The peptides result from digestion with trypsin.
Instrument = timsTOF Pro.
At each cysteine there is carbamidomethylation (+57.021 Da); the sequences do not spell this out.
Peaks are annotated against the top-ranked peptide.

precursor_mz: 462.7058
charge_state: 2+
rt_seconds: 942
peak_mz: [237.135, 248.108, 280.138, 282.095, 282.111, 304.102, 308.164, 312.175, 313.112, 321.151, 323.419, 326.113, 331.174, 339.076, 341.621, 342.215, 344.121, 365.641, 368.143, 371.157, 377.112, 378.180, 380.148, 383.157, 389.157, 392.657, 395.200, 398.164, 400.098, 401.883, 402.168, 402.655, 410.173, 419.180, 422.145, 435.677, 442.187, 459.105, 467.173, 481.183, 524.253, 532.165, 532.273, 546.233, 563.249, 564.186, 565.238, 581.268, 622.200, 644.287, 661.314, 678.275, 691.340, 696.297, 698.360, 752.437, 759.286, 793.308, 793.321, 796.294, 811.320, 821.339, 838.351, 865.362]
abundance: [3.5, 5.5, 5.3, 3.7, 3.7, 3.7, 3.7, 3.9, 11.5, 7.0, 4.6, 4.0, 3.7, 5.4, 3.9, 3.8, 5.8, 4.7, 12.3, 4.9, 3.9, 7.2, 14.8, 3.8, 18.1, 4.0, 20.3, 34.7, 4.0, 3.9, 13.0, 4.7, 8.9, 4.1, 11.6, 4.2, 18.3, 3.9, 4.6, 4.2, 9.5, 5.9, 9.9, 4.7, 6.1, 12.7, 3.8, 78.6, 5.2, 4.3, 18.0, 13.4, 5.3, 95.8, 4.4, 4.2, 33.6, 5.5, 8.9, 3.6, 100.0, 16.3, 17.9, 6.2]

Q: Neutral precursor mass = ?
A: 923.397 Da, calculated as (m/z − 1.00728) × 2.

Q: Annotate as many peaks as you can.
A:
* 395.200 = y3 +GYR
* 524.253 = y4 +E
* 581.268 = y5 +G
* 696.297 = y6 +D
* 811.320 = y7 +D
* 321.151 = y2-NH3
* 378.180 = y3-NH3
* 563.249 = y5-H2O
* 678.275 = y6-H2O
* 793.308 = y7-H2O
* 383.157 = b4-H2O

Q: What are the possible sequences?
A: LDDGEGYR (confidence 0.99)

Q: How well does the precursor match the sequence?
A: Compared with the calculated m/z (462.7065), the error amounts to -1.5 ppm.

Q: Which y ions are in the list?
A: y3, y4, y5, y6 and y7.

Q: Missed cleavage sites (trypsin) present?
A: Zero missed sites.

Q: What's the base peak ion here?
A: That's y7 at m/z 811.320, in other words the last 7 residues (DDGEGYR), charge 1+.